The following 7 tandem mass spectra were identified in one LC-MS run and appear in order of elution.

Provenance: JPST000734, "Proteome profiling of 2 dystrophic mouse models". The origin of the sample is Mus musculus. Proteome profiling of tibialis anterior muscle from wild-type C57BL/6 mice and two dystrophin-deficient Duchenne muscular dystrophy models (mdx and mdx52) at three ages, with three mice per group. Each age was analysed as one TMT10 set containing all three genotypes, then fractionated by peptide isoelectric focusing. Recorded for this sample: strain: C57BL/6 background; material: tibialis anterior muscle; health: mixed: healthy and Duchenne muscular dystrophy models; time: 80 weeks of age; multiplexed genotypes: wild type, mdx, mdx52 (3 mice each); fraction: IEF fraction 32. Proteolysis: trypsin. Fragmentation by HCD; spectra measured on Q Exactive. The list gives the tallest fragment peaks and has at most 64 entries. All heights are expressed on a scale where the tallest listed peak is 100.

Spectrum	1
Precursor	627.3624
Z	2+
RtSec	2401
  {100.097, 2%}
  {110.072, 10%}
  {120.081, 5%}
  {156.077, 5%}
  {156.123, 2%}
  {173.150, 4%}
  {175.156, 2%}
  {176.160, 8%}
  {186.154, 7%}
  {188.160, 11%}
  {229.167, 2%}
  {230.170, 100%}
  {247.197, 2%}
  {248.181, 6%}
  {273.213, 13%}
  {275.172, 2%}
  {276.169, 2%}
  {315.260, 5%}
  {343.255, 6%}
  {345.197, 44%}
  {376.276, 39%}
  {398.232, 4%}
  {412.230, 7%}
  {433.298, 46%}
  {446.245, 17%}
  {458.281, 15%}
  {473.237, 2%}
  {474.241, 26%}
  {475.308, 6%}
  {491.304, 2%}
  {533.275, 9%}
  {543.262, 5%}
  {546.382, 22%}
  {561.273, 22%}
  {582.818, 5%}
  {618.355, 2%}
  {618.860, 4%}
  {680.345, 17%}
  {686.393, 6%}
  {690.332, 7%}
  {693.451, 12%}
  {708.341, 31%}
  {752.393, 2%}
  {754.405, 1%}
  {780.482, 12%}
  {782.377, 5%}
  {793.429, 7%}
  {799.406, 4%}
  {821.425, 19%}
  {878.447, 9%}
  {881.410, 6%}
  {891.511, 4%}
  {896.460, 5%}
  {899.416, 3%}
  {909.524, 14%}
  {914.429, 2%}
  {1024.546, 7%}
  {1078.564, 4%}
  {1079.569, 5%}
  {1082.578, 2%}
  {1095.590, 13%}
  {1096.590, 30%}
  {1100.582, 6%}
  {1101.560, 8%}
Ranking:
1) (+229.16)-DESFLGK(+229.16)	almost certain
Explained peaks: 120.081 [imm. F], 230.170 [whole tag], 345.197 [b1], 376.276 [y1], 433.298 [y2], 446.245 [a2], 474.241 [b2], 533.275 [a3], 543.262 [b3-H2O], 546.382 [y3], 561.273 [b3], 618.355 [precursor-H2O^2], 680.345 [a4], 690.332 [b4-H2O], 693.451 [y4], 708.341 [b4], 780.482 [y5], 793.429 [a5], 821.425 [b5], 878.447 [b6], 891.511 [y6-H2O], 909.524 [y6]

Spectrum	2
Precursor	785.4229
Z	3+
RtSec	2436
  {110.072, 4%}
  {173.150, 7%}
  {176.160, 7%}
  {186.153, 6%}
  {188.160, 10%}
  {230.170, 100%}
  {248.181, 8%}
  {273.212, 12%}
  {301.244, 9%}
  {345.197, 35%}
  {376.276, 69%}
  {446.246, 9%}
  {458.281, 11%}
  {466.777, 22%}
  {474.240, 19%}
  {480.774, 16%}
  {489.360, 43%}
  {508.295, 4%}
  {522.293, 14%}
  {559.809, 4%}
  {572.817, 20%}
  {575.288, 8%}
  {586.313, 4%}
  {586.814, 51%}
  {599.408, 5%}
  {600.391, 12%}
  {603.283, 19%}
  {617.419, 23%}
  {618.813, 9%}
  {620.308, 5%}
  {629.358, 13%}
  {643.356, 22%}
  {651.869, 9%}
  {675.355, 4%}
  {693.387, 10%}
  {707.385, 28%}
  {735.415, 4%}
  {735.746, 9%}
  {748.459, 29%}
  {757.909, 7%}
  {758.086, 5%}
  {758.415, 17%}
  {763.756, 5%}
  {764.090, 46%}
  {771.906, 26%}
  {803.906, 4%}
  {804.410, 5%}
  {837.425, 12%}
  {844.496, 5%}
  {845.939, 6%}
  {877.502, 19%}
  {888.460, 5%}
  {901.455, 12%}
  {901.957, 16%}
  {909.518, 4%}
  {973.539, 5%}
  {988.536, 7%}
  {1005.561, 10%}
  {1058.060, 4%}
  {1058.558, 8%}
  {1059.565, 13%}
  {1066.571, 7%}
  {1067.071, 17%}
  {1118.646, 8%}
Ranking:
1) (+229.16)-DEEK(+229.16)M(+15.99)ELQEMQLK(+229.16)	almost certain
Explained peaks: 230.170 [whole tag], 345.197 [b1], 376.276 [y1], 446.246 [a2], 474.240 [b2], 480.774 [b4^2], 489.360 [y2], 575.288 [a3], 599.408 [y3-H2O], 600.391 [y3-NH3], 603.283 [b3], 617.419 [y3], 618.813 [b6^2], 675.355 [b7^2], 748.459 [y4], 764.090 [precursor-CH4SO^3], 803.906 [b9^2], 804.410 [b9^2 isotope], 877.502 [y5], 988.536 [y6-NH3], 1005.561 [y6], 1118.646 [y7]

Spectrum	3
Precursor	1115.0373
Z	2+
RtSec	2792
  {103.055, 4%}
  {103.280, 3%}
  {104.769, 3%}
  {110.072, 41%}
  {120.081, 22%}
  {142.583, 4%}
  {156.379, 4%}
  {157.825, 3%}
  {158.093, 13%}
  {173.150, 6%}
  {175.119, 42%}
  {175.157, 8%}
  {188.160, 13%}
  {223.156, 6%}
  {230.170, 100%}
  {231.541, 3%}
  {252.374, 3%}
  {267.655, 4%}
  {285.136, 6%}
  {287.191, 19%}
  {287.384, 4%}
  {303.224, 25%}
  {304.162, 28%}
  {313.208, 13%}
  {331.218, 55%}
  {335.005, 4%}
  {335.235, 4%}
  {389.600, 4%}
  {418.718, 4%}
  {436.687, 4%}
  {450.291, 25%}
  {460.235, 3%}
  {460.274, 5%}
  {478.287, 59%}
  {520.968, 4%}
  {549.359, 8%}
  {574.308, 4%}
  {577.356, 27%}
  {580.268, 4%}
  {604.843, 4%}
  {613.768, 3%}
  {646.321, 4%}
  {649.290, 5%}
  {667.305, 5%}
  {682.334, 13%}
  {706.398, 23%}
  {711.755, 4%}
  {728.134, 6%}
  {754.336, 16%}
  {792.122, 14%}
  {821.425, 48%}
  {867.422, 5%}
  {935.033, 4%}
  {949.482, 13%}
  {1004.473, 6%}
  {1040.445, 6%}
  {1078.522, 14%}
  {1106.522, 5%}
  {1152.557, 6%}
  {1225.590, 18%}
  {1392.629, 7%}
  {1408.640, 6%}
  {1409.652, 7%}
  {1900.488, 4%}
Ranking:
1) (+229.16)-TFVEDQEFHISSFEER	almost certain
Explained peaks: 110.072 [imm. H], 120.081 [imm. F], 158.093 [y1-NH3], 175.119 [y1], 230.170 [whole tag], 285.136 [internal FH], 303.224 [a1], 304.162 [y2], 331.218 [b1], 450.291 [a2], 460.274 [b2-H2O], 478.287 [b2], 549.359 [a3], 577.356 [b3], 580.268 [y4], 649.290 [y5-H2O], 667.305 [y5], 706.398 [b4], 754.336 [y6], 821.425 [b5], 867.422 [y7], 949.482 [b6], 1004.473 [y8], 1078.522 [b7], 1106.522 [precursor-NH3^2], 1225.590 [b8], 1408.640 [y11], 1409.652 [y11 isotope]

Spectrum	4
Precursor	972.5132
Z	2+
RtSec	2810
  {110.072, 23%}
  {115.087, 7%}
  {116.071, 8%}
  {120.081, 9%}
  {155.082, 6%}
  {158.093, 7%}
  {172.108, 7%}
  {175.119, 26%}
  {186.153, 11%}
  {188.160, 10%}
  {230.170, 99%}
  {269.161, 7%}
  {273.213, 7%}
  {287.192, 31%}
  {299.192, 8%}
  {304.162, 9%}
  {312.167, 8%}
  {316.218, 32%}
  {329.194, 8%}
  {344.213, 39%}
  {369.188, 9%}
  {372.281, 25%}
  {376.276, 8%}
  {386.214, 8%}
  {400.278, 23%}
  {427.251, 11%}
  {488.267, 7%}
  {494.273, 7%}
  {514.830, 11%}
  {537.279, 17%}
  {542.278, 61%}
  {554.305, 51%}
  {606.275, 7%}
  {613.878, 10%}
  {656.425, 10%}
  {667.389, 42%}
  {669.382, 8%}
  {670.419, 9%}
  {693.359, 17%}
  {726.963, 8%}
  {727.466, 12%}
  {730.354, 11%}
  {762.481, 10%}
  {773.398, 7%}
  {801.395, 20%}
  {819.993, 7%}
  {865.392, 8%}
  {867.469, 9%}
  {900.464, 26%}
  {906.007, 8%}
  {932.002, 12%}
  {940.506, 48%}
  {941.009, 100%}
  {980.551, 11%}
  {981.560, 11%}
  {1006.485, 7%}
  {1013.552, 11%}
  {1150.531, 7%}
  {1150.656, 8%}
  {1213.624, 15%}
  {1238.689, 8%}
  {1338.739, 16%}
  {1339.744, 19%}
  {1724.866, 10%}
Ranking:
1) (+229.16)-NM(+15.99)DTSAVLAEIPAGPGR	almost certain
Explained peaks: 158.093 [y1-NH3], 175.119 [y1], 230.170 [whole tag], 312.167 [y3-NH3], 316.218 [a1], 329.194 [y3], 344.213 [b1], 369.188 [y4-NH3], 386.214 [y4], 427.251 [b2-CH4SO], 537.279 [y6-NH3], 542.278 [b3-CH4SO], 554.305 [y6], 606.275 [b3], 667.389 [y7], 730.354 [b5-CH4SO], 801.395 [b6-CH4SO], 865.392 [b6], 867.469 [y9], 900.464 [b7-CH4SO], 940.506 [precursor-CH4SO^2], 941.009 [precursor-CH4SO^2 isotope], 980.551 [y10], 981.560 [y10 isotope], 1013.552 [b8-CH4SO], 1150.656 [y12], 1213.624 [b10-CH4SO], 1338.739 [y14], 1339.744 [y14 isotope]

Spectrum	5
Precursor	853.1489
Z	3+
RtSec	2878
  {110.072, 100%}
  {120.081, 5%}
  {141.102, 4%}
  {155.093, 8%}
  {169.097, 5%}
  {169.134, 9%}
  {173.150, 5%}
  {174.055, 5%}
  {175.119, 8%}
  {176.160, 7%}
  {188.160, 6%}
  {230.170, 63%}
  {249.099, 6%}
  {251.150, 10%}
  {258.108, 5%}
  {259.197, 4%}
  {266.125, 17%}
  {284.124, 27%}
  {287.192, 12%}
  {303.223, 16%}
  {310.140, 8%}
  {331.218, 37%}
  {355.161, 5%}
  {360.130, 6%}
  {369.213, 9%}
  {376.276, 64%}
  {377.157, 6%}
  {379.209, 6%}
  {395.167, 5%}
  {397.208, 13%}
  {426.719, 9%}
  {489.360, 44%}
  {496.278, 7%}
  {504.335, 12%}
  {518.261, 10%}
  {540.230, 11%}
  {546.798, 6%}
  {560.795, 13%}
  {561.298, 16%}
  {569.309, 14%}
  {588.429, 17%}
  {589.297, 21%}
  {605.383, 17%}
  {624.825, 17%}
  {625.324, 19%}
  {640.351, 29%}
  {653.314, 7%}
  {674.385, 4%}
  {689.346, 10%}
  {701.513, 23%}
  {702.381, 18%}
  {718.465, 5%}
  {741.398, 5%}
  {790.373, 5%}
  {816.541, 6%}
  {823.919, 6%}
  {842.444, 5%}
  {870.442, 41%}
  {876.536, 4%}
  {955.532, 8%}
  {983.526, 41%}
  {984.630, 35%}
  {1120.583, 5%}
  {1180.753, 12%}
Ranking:
1) (+229.16)-TPPDTELHQEPVPADLVLK(+229.16)	almost certain
Explained peaks: 110.072 [imm. H], 141.102 [internal PA-CO], 169.097 [internal PA], 230.170 [whole tag], 251.150 [internal LH], 258.108 [internal QE], 266.125 [internal HQ], 284.124 [internal PAD], 303.223 [a1], 310.140 [internal PPD], 331.218 [b1], 355.161 [internal QEP], 376.276 [y1], 377.157 [internal HQE-H2O], 379.209 [internal LHQ], 395.167 [internal HQE], 397.208 [internal PADL], 489.360 [y2], 496.278 [internal PADLV], 540.230 [internal PPDTE], 560.795 [b8^2], 561.298 [b8^2 isotope], 588.429 [y3], 624.825 [b9^2], 625.324 [b9^2 isotope], 640.351 [b4], 653.314 [internal PPDTEL], 689.346 [b10^2], 701.513 [y4], 741.398 [b5], 816.541 [y5], 842.444 [a6], 870.442 [b6], 955.532 [a7], 983.526 [b7], 984.630 [y7], 1120.583 [b8], 1180.753 [y9]

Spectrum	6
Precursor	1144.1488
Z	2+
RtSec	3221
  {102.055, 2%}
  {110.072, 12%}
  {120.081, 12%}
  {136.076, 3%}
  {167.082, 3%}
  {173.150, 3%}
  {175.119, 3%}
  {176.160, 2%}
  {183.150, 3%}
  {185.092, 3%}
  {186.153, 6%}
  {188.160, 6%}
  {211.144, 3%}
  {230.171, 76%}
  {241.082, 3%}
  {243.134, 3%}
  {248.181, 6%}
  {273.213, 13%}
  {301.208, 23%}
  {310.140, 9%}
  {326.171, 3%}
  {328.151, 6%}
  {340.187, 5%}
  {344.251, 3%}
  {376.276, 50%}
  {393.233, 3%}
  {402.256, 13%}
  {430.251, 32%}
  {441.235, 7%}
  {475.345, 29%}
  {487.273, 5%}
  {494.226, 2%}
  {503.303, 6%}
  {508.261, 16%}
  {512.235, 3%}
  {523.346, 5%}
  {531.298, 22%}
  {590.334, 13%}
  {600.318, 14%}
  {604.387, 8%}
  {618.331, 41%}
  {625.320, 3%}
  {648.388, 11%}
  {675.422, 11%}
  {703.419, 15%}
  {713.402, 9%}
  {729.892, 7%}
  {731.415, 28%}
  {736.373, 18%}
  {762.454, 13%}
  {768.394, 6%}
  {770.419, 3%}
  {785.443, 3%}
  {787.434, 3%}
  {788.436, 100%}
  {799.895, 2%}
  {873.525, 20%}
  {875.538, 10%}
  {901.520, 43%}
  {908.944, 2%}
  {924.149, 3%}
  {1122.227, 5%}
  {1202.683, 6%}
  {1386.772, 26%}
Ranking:
1) (+229.16)-AETSLGIPSPTEISAEVK(+229.16)	almost certain
Explained peaks: 102.055 [imm. E], 167.082 [internal PS-H2O], 183.150 [internal IP-CO], 185.092 [internal PS], 211.144 [internal IP], 230.171 [whole tag], 243.134 [internal EI], 273.213 [a1], 301.208 [b1], 310.140 [internal PTE-H2O], 328.151 [internal PTE], 376.276 [y1], 402.256 [a2], 430.251 [b2], 441.235 [internal PTEI], 475.345 [y2], 503.303 [a3], 512.235 [internal PSPTE], 531.298 [b3], 590.334 [a4], 600.318 [b4-H2O], 604.387 [y3], 618.331 [b4], 625.320 [internal PSPTEI], 675.422 [y4], 703.419 [a5], 713.402 [b5-H2O], 731.415 [b5], 762.454 [y5], 770.419 [b6-H2O], 788.436 [b6], 873.525 [a7], 875.538 [y6], 901.520 [b7], 1202.683 [y9], 1386.772 [y11]

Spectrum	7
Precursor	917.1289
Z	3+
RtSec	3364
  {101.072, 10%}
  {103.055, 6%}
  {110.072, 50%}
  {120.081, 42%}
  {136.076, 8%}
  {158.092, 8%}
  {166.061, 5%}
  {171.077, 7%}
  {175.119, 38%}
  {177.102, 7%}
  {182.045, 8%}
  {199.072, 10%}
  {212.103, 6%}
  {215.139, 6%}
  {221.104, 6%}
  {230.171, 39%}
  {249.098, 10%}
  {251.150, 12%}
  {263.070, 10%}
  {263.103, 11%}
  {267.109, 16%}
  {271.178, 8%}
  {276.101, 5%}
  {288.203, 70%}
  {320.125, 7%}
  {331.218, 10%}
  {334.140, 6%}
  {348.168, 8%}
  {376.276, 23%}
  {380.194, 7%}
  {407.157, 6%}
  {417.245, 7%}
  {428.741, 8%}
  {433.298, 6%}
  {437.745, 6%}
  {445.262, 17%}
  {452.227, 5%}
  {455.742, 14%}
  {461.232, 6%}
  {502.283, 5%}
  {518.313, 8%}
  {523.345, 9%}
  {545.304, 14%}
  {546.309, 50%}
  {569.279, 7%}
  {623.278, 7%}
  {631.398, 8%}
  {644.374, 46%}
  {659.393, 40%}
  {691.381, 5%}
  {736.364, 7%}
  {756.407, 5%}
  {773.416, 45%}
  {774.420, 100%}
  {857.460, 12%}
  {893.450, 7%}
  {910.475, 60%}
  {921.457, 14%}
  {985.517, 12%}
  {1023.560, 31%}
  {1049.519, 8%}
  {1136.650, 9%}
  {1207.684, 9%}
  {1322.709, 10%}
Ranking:
1) (+229.16)-TNTLDM(+15.99)QSSGFDALLHEVQEIR	almost certain
Explained peaks: 101.072 [imm. Q], 110.072 [imm. H], 120.081 [imm. F], 158.092 [y1-NH3], 175.119 [y1], 215.139 [internal TL], 230.171 [whole tag], 249.098 [internal HE-H2O], 251.150 [internal LH], 263.070 [internal DM(+15.99)], 263.103 [internal FD], 267.109 [internal HE], 271.178 [y2-NH3], 276.101 [internal M(+15.99)Q], 288.203 [y2], 320.125 [internal GFD], 331.218 [b1], 334.140 [internal FDA], 380.194 [internal LHE], 407.157 [internal SGFD], 417.245 [y3], 445.262 [b2], 455.742 [y7^2], 518.313 [a3], 545.304 [y4], 546.309 [b3], 631.398 [a4], 644.374 [y5], 659.393 [b4], 756.407 [b5-H2O], 773.416 [y6], 774.420 [b5], 857.460 [b6-CH4SO], 893.450 [y7-NH3], 910.475 [y7], 921.457 [b6], 985.517 [b7-CH4SO], 1023.560 [y8], 1049.519 [b7], 1136.650 [y9], 1207.684 [y10], 1322.709 [y11]